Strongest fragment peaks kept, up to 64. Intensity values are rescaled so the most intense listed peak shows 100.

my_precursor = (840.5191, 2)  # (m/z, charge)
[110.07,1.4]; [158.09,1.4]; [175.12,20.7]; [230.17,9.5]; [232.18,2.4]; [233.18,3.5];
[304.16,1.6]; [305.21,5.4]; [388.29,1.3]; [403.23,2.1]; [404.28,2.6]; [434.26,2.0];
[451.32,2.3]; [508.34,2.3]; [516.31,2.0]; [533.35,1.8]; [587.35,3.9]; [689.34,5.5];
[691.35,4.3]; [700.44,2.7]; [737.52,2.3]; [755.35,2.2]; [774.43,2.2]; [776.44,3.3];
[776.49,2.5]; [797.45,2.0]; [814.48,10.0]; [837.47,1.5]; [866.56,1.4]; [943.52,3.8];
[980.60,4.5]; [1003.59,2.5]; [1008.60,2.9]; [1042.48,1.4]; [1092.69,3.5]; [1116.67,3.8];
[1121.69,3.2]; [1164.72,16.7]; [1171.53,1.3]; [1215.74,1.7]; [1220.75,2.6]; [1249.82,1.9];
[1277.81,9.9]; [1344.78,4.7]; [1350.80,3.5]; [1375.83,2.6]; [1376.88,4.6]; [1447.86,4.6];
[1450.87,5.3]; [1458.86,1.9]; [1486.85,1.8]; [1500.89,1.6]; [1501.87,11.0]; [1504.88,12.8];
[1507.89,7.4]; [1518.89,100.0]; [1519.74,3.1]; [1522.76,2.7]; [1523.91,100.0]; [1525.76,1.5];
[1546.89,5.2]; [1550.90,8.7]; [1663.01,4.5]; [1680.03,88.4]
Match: (tmtpro)-K(tmtpro)ENIAIVER (0.99)
Calculated monoisotopic mass: 1679.0227 Da
Precursor error: +0.6 ppm
Matched intensity: 34%
Bond coverage: 8 of 8
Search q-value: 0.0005
Residues whose order the peaks leave open: none
Matched peaks: prec = 1680.03; y1 = 175.12; b5 = 1164.72; y7 = 814.48; b6 = 1277.81; whole tag = 305.21; b7 = 1376.88; b3 = 980.60; y5 = 587.35; y8 = 943.52; y6 = 700.44; b1 = 737.52; y3 = 403.23; y7-NH3 = 797.45; y4 = 516.31; a6 = 1249.82; y2 = 304.16; b2 = 866.56; y1-NH3 = 158.09

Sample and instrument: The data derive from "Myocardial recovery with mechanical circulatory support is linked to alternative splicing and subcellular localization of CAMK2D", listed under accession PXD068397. Source species: Homo sapiens. Peptides were generated by digestion with trypsin. MS/MS acquired on Q Exactive HF-X. Processing: isotope clusters collapsed and converted to charge 1; other peaks left as measured.